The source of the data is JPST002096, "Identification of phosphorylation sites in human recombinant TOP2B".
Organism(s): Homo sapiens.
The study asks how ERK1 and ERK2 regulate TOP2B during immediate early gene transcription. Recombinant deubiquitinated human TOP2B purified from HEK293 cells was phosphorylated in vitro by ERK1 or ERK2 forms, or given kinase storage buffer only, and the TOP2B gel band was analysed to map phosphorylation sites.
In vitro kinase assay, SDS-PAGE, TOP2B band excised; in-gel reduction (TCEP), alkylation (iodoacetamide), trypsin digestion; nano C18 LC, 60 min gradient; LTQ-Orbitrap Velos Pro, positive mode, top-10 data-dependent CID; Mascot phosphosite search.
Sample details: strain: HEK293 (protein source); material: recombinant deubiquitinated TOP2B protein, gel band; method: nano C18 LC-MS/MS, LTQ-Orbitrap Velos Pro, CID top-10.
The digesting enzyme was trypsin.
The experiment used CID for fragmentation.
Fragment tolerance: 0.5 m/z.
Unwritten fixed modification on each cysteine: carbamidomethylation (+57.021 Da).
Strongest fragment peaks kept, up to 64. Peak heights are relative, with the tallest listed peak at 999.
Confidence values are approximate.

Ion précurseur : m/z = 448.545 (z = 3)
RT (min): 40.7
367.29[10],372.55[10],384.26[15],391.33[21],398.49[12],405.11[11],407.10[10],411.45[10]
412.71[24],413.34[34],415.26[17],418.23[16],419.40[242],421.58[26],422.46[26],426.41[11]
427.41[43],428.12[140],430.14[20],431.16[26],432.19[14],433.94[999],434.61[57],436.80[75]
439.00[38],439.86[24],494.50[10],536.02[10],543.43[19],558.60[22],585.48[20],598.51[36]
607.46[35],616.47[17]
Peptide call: LDKDIVALM[+15.9949]TR with an iron(III) ion in place of three protons (+52.911 Da) (unlocalised), probability 0.30; else anything else, probability 0.70
Assignments: no assignments